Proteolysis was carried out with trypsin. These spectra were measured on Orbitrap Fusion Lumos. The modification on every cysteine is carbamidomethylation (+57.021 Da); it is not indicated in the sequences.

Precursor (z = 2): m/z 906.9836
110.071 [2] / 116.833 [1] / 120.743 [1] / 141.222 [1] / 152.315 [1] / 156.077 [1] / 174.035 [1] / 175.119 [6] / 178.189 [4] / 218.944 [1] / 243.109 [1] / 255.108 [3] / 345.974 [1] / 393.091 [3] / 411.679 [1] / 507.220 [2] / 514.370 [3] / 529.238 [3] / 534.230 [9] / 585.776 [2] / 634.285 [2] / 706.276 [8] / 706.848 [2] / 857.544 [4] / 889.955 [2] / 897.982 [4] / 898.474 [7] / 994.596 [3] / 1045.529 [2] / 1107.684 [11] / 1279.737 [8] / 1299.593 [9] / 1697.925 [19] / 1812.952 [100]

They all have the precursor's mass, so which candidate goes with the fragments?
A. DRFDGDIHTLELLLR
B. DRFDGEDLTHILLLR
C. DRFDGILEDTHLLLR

A fits best. Compare the matched b and y ions: 13 for A, 7 for B and 7 for C.

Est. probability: 99%
Labelled peaks:
110.071 → immonium H
175.119 → y1
255.108 → b2-NH3
514.370 → y4
529.238 → b9^2
534.230 → b4
585.776 → b10^2
706.276 → b6
706.848 → b12^2
857.544 → y7
897.982 → precursor-H2O^2
898.474 → precursor-NH3^2
994.596 → y8
1107.684 → y9
1279.737 → y11
1299.593 → b11
1697.925 → y14
1812.952 → precursor